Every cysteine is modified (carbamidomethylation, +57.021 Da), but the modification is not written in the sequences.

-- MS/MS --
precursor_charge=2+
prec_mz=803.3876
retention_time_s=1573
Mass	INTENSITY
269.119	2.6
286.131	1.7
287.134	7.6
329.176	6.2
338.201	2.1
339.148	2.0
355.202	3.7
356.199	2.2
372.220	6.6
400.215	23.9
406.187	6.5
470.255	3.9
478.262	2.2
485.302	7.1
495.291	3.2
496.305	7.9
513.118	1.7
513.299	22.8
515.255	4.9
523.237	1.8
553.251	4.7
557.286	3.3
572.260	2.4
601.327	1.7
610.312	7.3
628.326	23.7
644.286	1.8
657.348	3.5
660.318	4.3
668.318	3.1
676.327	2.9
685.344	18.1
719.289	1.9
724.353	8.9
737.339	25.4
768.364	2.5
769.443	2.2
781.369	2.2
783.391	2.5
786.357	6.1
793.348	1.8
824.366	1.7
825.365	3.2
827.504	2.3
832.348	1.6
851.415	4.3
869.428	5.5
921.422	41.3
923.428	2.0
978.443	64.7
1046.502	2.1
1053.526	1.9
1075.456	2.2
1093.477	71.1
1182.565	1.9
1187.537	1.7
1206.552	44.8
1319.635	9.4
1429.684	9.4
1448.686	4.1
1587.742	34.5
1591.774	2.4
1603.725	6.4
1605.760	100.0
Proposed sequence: ASQLLDGPSPSFSGDK
Est. probability: 99%
Elemental formula: C69H108N18O26
Calculated mass: 1604.7682 Da
Precursor error: -4.7 ppm
Share of listed intensity explained: 82%
Bond coverage: 10 of 15
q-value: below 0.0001
Taxon: Periconia digitata
Order not fixed by the main ion series: A1-S2, P10-S11, S13-K16
Ion assignments: 269.12 b3-H2O+, 287.13 b3+, 329.18 internal SQL, 372.22 a4+, 400.22 b4+, 406.19 y4+, 470.26 internal QLLD, 485.30 a5+, 495.29 b5-H2O+, 513.30 b5+, 553.25 y5+, 610.31 b6-H2O+, 628.33 b6+, 657.35 a7+, 660.32 y13++, 668.32 b7-NH3+, 685.34 b7+, 724.35 y14++, 737.34 y7+, 824.37 y8+, 851.42 b9-H2O+, 869.43 b9+, 921.42 y9+, 978.44 y10+, 1053.53 b11+, 1075.46 y11-H2O+, 1093.48 y11+, 1182.57 b12-H2O+, 1206.55 y12+, 1319.64 y13+, 1429.68 y14-H2O+, 1605.76 prec+

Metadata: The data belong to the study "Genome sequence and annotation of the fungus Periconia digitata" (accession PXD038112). The sample under study is from Periconia digitata. The sample: strain: Y3 (CNCM I-4278); material: mycelium. Digestion protease: trypsin. For these measurements the instrument was timsTOF Pro.